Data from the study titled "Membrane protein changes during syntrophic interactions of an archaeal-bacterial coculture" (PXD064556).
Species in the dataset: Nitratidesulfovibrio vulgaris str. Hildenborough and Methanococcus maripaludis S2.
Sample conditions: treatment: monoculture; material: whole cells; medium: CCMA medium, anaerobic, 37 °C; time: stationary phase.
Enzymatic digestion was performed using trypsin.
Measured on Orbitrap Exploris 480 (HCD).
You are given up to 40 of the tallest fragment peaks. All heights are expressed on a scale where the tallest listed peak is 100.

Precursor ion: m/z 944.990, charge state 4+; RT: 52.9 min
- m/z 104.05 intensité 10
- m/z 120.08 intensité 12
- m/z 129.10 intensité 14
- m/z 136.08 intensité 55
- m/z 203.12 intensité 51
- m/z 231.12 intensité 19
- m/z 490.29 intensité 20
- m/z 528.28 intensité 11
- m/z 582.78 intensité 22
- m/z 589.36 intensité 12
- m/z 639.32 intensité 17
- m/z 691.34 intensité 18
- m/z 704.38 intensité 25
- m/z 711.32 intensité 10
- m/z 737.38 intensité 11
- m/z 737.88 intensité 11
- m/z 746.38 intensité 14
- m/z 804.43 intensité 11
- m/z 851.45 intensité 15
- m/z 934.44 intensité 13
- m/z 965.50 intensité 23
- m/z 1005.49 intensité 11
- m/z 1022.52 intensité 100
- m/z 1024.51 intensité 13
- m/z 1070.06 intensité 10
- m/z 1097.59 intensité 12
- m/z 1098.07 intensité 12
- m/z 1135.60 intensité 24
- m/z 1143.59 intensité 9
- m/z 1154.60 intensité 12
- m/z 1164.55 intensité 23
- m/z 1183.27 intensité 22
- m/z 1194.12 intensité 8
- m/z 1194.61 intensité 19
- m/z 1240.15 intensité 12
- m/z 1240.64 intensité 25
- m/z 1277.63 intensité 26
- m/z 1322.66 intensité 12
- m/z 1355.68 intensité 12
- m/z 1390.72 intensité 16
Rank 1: MVSAANHPNIELITFAEIKNIDGYIGNFDVTLEK (secure)
Modified residues: none
Formula: C170H266N42O53S
Bonds covered: 17 of 33
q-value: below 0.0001
From protein: H(2)/formate:CoB-CoM heterodisulfide,ferredoxin reductase subunit A (hdrA, Q6LWL2)
Species: Methanococcus maripaludis
Labelled peaks:
- m/z 104.05 intensité 10 = imm. M
- m/z 120.08 intensité 12 = imm. F
- m/z 129.10 intensité 14 = y1-18
- m/z 136.08 intensité 55 = imm. Y
- m/z 203.12 intensité 51 = a2
- m/z 231.12 intensité 19 = b2
- m/z 490.29 intensité 20 = y4
- m/z 528.28 intensité 11 = ?
- m/z 582.78 intensité 22 = b11^2
- m/z 589.36 intensité 12 = y5
- m/z 639.32 intensité 17 = b12^2
- m/z 691.34 intensité 18 = ?
- m/z 704.38 intensité 25 = y6
- m/z 711.32 intensité 10 = b7
- m/z 737.38 intensité 11 = b14-18^2
- m/z 737.88 intensité 11 = b14-17^2
- m/z 746.38 intensité 14 = b14^2
- m/z 804.43 intensité 11 = ?
- m/z 851.45 intensité 15 = y7
- m/z 934.44 intensité 13 = ?
- m/z 965.50 intensité 23 = y8
- m/z 1005.49 intensité 11 = y9-17
- m/z 1022.52 intensité 100 = y9
- m/z 1024.51 intensité 13 = ?
- m/z 1070.06 intensité 10 = y19^2
- m/z 1097.59 intensité 12 = b20^2
- m/z 1098.07 intensité 12 = ?
- m/z 1135.60 intensité 24 = y10
- m/z 1143.59 intensité 9 = y20^2
- m/z 1154.60 intensité 12 = ?
- m/z 1164.55 intensité 23 = b11
- m/z 1183.27 intensité 22 = ?
- m/z 1194.12 intensité 8 = y21^2
- m/z 1194.61 intensité 19 = y21^2 M+1
- m/z 1240.15 intensité 12 = b23^2
- m/z 1240.64 intensité 25 = b23^2 M+1
- m/z 1277.63 intensité 26 = b12
- m/z 1322.66 intensité 12 = ?
- m/z 1355.68 intensité 12 = y12
- m/z 1390.72 intensité 16 = b13